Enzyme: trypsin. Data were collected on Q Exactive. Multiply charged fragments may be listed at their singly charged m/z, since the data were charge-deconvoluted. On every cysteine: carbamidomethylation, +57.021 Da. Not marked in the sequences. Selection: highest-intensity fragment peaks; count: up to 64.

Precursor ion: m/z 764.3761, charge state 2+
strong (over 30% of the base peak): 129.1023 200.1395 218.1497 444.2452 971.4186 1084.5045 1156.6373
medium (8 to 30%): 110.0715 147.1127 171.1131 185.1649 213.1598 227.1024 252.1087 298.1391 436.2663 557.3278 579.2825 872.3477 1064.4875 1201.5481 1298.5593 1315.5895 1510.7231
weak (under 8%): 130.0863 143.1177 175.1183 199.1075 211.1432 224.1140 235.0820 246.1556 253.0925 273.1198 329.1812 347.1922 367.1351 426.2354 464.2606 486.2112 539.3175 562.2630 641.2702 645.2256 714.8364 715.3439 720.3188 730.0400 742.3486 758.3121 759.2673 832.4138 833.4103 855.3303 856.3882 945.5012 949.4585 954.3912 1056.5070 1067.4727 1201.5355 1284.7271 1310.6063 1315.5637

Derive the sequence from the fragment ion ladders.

The neutral mass is 1526.738 Da for the 2+ precursor at m/z 764.3761.

y series | from C-terminus | start H2O + H+ (19.018):
y1 147.1127: +128.0949 = K
y2 218.1497: +71.0370 = A
y3 347.1922: +129.0425 = E
y4 444.2452: +97.0530 = P
y5 557.3278: +113.0826 = L/I
y 949.4585: +392.1307 = a stretch of undetermined residues
y 1064.4875: +115.0290 = D
y 1201.5481: +137.0606 = H
y 1315.5895: +114.0414 = N
Last y ion to MH+: 212.16 = possibly L/I + V

b series (read from the N-terminus; start 1.007, a proton):
b2 213.1598: +212.1525 = possibly L/I + V
b4 464.2606: +251.1008 = possibly H + N
b5 579.2825: +115.0219 = D
b6 742.3486: +163.0661 = Y
b7 856.3882: +114.0396 = N
b8 971.4186: +115.0304 = D
b9 1084.5045: +113.0859 = L/I
b11 1310.6063: +226.1018 = possibly E + P
Last b ion to whole peptide (MH+, less water): 199.13 = possibly A + K

These steps get as far as {212.1525}NHDYNDLPEAK, leaving the gaps open. Leu and Ile weigh the same, so both are written L.

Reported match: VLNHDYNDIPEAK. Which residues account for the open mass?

212.1525: VL, 212.152 by calculation
Its calculated mass is 1526.737 Da, and the precursor gives 1526.738.

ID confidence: near certain
Fragment matches:
147.1127	y1
218.1497	y2
347.1922	y3
444.2452	y4
557.3278	y5
949.4585	y8
1064.4875	y9
1201.5481	y10
1315.5895	y11
714.8364	y12(2+)
213.1598	b2
464.2606	b4
579.2825	b5
742.3486	b6
856.3882	b7
971.4186	b8
486.2112	b8(2+)
1084.5045	b9
1310.6063	b11
129.1023	y1-18
130.0863	y1-17
200.1395	y2-18
329.1812	y3-18
426.2354	y4-18
539.3175	y5-18
1298.5593	y11-17
562.2630	b5-17
954.3912	b8-17
1067.4727	b9-17
185.1649	a2
436.2663	a4
1056.5070	a9
199.1075	int PE-28
211.1432	int IP
224.1140	int NH-28
227.1024	int PE
252.1087	int NH
253.0925	int HD
298.1391	int PEA
367.1351	int NHD
110.0715	imm(H)
715.3439	y12(2+) 13C